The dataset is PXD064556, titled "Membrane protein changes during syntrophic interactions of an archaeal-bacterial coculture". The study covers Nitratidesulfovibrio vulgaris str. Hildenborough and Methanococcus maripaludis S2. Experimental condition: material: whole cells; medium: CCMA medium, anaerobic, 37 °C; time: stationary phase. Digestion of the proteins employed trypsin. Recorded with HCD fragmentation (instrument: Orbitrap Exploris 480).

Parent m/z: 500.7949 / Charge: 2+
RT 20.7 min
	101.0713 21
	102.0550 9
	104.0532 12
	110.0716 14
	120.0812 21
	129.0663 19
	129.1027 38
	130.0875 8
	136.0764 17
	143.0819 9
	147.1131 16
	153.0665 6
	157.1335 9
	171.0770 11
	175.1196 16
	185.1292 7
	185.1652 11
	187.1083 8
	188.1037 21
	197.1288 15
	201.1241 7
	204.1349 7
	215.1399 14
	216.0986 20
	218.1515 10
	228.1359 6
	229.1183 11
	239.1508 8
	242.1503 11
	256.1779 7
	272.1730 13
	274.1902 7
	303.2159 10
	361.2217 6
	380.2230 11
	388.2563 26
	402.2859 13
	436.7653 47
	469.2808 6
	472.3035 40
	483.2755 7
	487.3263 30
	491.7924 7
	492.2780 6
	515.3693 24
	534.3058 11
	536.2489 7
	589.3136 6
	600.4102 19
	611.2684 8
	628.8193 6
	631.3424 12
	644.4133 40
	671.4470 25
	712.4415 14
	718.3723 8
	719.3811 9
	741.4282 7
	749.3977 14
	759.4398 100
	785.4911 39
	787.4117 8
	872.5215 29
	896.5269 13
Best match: NTNALVGLAK
Probability: 99%
PTMs: none; Formula: C43H77N13O14; Monoisotopic mass: 999.5713 Da; Bond coverage: 7 of 9; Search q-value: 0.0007; Source protein: HDIG domain protein (DVU_0491, Q72ES8); Residues the ladder does not order: N1-T2, G7-L8
Peak labels:
y8 785.49
y1-H2O 129.10
y5 487.33
y4 388.26
y7 671.45
a2 188.10
b2 216.10
y6 600.41
y1 147.11
y2 218.15
y1-NH3 130.09
precursor-H2O++ 491.79
y2-NH3 201.12
precursor-NH3++ 492.28
Probably co-isolated: GALDELVRK [z=2] - b2 129.07, b3 242.15, y2 303.22, y3 402.29, y4 515.37, y5 644.41, y6 759.44, y7 872.52